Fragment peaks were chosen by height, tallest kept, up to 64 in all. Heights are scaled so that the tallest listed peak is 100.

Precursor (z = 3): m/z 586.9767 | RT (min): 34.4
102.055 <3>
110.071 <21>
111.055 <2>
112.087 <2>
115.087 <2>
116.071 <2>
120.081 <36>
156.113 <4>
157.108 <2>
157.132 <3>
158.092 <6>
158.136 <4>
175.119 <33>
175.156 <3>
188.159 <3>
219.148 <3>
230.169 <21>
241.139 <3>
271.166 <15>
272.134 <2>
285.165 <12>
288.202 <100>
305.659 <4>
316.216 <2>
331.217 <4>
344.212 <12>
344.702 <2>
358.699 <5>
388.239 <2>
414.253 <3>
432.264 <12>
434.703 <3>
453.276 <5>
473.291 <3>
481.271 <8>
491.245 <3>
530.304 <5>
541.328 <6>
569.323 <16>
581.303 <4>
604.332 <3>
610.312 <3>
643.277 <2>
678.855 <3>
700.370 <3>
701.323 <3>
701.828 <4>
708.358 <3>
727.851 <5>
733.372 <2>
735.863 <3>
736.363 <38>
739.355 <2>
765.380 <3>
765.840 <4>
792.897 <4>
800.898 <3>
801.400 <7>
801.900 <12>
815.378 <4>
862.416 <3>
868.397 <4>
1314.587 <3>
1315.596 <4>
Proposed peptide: [+229.1629]-NHEEEMK[+229.1629]DLR
How sure: 99%
Also possible: n/a
Theoretical neutral mass: 1757.9136 Da; Error: -3.0 ppm; Matched intensity: 58%; From protein: Keratin, type I cytoskeletal 10 (KRT10, P13645); Taxon: Homo sapiens; Neutral mass: 1757.908 Da; Order taken from the database: M6-K7
Peak identities: y1 = 175.12 | y2 = 288.20 | y9^2+ = 708.36 | b1 = 344.21 | b2 = 481.27 | b2^2+ = 241.14 | b3 = 610.31 | b3^2+ = 305.66 | b4 = 739.36 | b5 = 868.40 | b5^2+ = 434.70 | b7^2+ = 678.86 | b8^2+ = 736.36 | y1-H2O = 157.11 | y1-NH3 = 158.09 | b8-NH3^2+ = 727.85 | a1 = 316.22 | a2 = 453.28 | prec-NH3^3+ = 581.30 | internal-K[+229.1629]D = 473.29 | internal-MK[+229.1629]D = 604.33 | internal-EMK[+229.1629]D = 733.37 | imm. E = 102.06 | imm. H = 110.07 | imm. R-NH3 = 112.09 | cleaved tag = 230.17

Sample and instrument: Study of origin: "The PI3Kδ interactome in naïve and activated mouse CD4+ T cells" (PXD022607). The material is from Mus musculus. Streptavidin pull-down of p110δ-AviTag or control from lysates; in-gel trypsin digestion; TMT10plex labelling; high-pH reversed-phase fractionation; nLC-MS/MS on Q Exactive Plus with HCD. Recorded for this sample: material: CD4+ T cell blasts; extract: streptavidin affinity purification; mixed: p110δ-AviTag vs control pull-down, unstimulated vs TCR-stimulated. Protease: trypsin. Instrument and fragmentation method: Q Exactive Plus, HCD.